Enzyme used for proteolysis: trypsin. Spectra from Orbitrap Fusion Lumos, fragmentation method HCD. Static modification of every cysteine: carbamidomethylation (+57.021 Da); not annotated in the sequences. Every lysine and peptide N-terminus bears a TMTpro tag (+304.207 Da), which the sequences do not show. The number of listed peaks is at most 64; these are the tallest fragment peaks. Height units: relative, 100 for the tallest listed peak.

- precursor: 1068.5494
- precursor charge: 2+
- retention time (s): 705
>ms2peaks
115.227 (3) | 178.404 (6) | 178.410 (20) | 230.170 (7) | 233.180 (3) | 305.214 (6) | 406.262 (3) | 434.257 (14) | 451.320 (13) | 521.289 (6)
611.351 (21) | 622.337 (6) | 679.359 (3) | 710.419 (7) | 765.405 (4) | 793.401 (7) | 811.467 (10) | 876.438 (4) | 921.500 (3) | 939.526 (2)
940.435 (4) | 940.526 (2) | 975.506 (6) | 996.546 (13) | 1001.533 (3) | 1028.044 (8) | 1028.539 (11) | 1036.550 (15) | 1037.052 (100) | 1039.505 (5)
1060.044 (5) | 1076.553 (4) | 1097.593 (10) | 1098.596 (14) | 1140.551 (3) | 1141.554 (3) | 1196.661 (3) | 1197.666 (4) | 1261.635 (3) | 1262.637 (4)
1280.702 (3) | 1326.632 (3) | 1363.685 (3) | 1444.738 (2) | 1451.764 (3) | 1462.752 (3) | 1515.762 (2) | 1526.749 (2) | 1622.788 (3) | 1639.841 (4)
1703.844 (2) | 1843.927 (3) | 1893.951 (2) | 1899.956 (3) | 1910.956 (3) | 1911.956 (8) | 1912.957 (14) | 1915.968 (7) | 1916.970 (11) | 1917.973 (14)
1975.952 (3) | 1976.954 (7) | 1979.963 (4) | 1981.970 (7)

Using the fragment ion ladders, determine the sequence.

Neutral mass 2135.084 Da (precursor m/z 1068.5494, 2+).

The y series goes from the C-terminus, and its starting value is water plus a proton (19.018):
y1 451.320: +432.302 = K(+304.21)
y2 611.351: +160.031 = C(+57.02)
y3 710.419: +99.068 = V
y4 811.467: +101.048 = T
y5 939.526: +128.059 = Q
y6 996.546: +57.020 = G
y7 1097.593: +101.047 = T
y8 1196.661: +99.068 = V
Subtract the last y ion from the whole peptide (MH+): 939.43 = a stretch of undetermined residues

The b-ion series, read from the N-terminus, with a start of 1.007 (one proton):
b1 434.257: +433.250 = E with the terminal +304.21
b2 521.289: +87.032 = S
b3 622.337: +101.048 = T
b4 679.359: +57.022 = G
b5 793.401: +114.042 = N
b6 940.435: +147.034 = M(+15.99)
b7 1039.505: +99.070 = V
b8 1140.551: +101.046 = T

Answer: the peptide is ESTGNM[Oxidation]VTGQTVCK, with calculated mass 2135.085 Da.

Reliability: 99%
Fragment annotation:
305.214,cleaved tag
406.262,a1
434.257,b1
451.320,y1
521.289,b2
611.351,y2
622.337,b3
679.359,b4
710.419,y3
765.405,a5
793.401,b5
811.467,y4
876.438,b6-CH4SO
939.526,y5
940.435,b6
940.526,y5 13C
975.506,b7-CH4SO
996.546,y6
1036.550,prec-CH4SO²⁺
1039.505,b7
1060.044,prec-NH3²⁺
1076.553,b8-CH4SO
1097.593,y7
1098.596,y7 13C
1140.551,b8
1141.554,b8 13C
1196.661,y8
1197.666,y8 13C
1261.635,b10-CH4SO
1262.637,b10-CH4SO 13C